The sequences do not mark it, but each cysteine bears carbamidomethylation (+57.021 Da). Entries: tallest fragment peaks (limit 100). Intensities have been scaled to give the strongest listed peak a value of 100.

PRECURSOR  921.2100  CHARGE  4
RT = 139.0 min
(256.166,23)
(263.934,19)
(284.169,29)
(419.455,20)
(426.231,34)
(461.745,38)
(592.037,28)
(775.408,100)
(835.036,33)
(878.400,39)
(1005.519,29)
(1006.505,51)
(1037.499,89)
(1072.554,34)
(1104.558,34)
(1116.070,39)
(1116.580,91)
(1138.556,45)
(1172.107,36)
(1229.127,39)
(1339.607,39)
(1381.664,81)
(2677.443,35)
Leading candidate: LAATSLAFGHSTPQYTLHSFVINSTDFGASLYHK (prob. 0.60)
Neutral mass: 3680.811 Da
Annotation:
284.17 → y2
775.41 → y7
461.75 → y8 2+
1037.50 → y9
1138.56 → y10
1339.61 → y12
256.17 → b3
1172.11 → b22 2+
1229.13 → b23 2+
426.23 → b5-H2O

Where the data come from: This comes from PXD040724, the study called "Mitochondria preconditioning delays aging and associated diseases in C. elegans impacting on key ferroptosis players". Sample source (organism): Caenorhabditis elegans. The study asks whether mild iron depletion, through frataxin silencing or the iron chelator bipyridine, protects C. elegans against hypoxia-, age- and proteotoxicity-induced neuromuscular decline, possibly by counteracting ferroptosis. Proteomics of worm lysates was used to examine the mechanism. The sample: material: whole worms; extract: tryptic digest of worm lysate. Protease used: trypsin. Analysis was carried out on Q Exactive.